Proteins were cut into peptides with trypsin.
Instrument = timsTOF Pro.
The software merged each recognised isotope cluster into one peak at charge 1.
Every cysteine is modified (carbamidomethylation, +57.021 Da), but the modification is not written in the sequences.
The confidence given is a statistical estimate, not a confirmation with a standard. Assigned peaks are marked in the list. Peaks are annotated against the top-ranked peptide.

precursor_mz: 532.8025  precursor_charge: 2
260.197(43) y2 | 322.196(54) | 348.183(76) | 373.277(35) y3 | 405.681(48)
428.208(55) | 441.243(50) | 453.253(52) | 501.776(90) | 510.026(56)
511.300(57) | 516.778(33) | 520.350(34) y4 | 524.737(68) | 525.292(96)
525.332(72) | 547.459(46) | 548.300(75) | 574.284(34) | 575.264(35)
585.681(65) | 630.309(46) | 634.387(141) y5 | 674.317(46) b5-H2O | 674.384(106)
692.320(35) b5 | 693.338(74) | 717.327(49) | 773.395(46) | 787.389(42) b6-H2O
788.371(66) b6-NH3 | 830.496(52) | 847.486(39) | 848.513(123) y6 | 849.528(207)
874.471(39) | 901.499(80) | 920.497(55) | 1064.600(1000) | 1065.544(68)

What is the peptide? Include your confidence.
SEK(+86.04)NFLIK - 90%

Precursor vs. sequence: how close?
Error -0.9 ppm vs. calculated m/z 532.8030.

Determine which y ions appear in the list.
y2, y3, y4, y5 and y6.

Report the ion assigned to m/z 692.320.
You are looking at b5 at m/z 692.320, which corresponds to the first 5 residues (SEKNF), charge 1+.